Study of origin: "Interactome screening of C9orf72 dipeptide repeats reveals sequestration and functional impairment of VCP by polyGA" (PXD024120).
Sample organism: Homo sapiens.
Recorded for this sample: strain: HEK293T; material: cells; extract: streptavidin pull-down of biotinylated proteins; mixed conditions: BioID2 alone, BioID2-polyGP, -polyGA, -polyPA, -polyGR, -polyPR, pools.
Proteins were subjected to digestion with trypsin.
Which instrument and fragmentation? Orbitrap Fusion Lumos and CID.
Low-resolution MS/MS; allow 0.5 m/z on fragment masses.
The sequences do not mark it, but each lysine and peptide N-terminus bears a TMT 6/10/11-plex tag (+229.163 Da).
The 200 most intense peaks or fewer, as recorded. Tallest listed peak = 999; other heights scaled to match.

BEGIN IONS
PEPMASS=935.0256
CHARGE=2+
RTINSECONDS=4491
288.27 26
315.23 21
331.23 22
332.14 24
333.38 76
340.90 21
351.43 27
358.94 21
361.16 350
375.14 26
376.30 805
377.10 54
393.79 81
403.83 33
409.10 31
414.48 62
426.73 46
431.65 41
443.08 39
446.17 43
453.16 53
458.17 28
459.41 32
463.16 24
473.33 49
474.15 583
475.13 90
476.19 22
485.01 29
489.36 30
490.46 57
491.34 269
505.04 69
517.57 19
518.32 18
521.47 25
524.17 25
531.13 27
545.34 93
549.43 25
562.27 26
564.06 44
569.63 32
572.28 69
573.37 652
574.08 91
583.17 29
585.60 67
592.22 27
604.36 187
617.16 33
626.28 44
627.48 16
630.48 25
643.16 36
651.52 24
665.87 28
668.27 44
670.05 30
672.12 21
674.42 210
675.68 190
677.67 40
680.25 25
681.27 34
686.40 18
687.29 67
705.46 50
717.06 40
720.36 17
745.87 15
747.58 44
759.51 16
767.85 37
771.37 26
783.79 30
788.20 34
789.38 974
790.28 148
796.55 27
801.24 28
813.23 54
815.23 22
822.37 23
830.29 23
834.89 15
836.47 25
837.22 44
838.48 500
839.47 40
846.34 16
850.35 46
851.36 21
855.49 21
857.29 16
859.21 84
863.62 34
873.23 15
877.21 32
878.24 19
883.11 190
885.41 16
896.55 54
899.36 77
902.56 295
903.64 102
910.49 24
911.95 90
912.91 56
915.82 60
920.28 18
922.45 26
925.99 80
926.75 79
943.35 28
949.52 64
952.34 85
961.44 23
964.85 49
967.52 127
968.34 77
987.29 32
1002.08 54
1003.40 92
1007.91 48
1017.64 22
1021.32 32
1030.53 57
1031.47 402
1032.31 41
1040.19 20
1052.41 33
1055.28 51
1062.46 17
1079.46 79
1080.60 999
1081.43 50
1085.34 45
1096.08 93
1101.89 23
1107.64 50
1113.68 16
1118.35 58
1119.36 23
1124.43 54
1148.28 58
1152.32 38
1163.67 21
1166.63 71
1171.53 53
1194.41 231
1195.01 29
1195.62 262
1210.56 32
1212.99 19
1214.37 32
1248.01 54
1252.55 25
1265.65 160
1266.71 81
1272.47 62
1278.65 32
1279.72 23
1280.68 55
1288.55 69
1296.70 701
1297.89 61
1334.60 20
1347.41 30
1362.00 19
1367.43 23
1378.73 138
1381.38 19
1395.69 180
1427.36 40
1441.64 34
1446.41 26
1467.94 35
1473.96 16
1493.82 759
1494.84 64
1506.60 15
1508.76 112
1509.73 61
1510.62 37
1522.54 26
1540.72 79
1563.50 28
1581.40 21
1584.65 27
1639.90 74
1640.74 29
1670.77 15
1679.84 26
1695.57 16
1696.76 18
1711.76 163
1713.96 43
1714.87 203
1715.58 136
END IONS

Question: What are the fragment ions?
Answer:
m/z 376.30: y1 +K
m/z 491.34: y2 +D
m/z 604.36: y3 +L
m/z 838.48: y5 +YA
m/z 967.52: y6 +E
m/z 1080.60: y7 +L
m/z 1195.62: y8 +D
m/z 1296.70: y9 +T
m/z 1395.69: y10 +V
m/z 1508.76: y11 +L
m/z 361.16: b1 +M
m/z 474.15: b2 +L
m/z 573.37: b3 +V
m/z 674.42: b4 +T
m/z 789.38: b5 +D
m/z 902.56: b6 +L
m/z 1031.47: b7 +E
m/z 1265.65: b9 +YA
m/z 1378.73: b10 +L
m/z 1493.82: b11 +D
m/z 473.33: y2-H2O
m/z 949.52: y6-H2O
m/z 1278.65: y9-H2O
m/z 771.37: b5-H2O
m/z 545.34: a3
m/z 925.99: parent-H2O^2
m/z 475.13: b2 isotope
m/z 790.28: b5 isotope
m/z 839.47: y5 isotope
m/z 903.64: b6 isotope
m/z 968.34: y6 isotope
m/z 1032.31: b7 isotope
m/z 1081.43: y7 isotope
m/z 1266.71: b9 isotope
m/z 1297.89: y9 isotope
m/z 1494.84: b11 isotope
m/z 1509.73: y11 isotope

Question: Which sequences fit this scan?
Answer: MLVTDLEYALDK 0.99

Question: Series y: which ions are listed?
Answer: y1, y2, y3, y5, y6, y7, y8, y9, y10 and y11.

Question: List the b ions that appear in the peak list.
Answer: b1, b2, b3, b4, b5, b6, b7, b9, b10 and b11.

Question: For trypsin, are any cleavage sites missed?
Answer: No missed sites.